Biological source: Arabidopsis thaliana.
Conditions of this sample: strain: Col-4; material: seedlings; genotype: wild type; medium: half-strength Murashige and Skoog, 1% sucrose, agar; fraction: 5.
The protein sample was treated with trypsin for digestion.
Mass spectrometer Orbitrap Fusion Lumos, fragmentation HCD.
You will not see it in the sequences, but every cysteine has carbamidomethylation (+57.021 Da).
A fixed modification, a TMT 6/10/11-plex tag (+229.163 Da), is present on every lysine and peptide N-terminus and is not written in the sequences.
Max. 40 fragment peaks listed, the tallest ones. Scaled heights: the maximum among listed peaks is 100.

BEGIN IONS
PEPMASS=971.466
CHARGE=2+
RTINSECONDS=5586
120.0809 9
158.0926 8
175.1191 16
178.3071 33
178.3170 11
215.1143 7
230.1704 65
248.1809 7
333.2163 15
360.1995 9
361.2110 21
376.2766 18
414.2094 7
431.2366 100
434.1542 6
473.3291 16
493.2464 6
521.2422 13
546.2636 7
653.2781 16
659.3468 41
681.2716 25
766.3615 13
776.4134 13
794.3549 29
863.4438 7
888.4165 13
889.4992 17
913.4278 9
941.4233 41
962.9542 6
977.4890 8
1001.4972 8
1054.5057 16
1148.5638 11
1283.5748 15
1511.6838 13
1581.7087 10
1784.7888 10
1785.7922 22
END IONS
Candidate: MCCLFINDLDAGAGR (high)
Modifications: only the fixed ones; Chemical formula: C78[13C]4H133N22[15N]O25S3; Backbone bonds with an ion: 11 of 14; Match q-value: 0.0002; Observed mass: 1940.917 Da
Fragment ions: {"120.08": "imm. F", "158.09": "y1-NH3", "175.12": "y1", "215.11": "y2-NH3", "230.17": "whole tag", "333.22": "a1", "360.20": "y4", "361.21": "b1", "414.21": "y5-NH3", "431.24": "y5", "434.15": "CCL internal", "493.25": "a2", "521.24": "b2", "546.26": "y6", "653.28": "a3", "659.35": "y7", "681.27": "b3", "766.36": "a4", "794.35": "b4", "888.42": "y9", "913.43": "a5", "941.42": "b5", "962.95": "precursor-NH3²⁺", "1001.50": "y10", "1054.51": "b6", "1148.56": "y11", "1283.57": "b8", "1511.68": "b10", "1581.71": "y14"}